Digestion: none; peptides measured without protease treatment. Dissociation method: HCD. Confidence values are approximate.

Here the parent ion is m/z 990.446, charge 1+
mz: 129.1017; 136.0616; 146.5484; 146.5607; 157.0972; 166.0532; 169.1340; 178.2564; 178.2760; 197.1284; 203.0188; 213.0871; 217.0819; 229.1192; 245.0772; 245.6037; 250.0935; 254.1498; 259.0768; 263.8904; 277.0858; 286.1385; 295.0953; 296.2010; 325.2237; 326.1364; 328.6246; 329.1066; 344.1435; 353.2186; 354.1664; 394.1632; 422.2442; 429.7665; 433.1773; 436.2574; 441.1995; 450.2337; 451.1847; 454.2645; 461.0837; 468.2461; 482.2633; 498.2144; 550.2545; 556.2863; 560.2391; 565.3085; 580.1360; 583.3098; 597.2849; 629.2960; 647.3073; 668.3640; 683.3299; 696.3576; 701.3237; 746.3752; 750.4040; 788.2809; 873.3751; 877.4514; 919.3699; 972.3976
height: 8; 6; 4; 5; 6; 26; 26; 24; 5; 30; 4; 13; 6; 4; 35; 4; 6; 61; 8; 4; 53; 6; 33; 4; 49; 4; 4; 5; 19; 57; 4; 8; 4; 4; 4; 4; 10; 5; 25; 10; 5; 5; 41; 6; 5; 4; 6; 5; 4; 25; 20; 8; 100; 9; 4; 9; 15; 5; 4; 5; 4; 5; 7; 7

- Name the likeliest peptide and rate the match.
  DEVPVGVEM(+15.99) (prob. 99%)

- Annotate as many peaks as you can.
  166.0532 is y1, 295.0953 is y2, 394.1632 is y3, 451.1847 is y4, 550.2545 is y5, 647.3073 is y6, 746.3752 is y7, 245.0772 is b2, 344.1435 is b3, 441.1995 is b4, 597.2849 is b6, 696.3576 is b7, 277.0858 is y2-H2O, 433.1773 is y4-H2O, 583.3098 is y6-CH4SO, 629.2960 is y6-H2O, 217.0819 is a2, 668.3640 is a7, 254.1498 is int PVG, 286.1385 is int GVE, 353.2186 is int VPVG, 482.2633 is int PVGVE

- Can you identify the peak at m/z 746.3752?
  mz=746.3752; ion=y7; description=the last 7 residues (VPVGVEM), charge 1+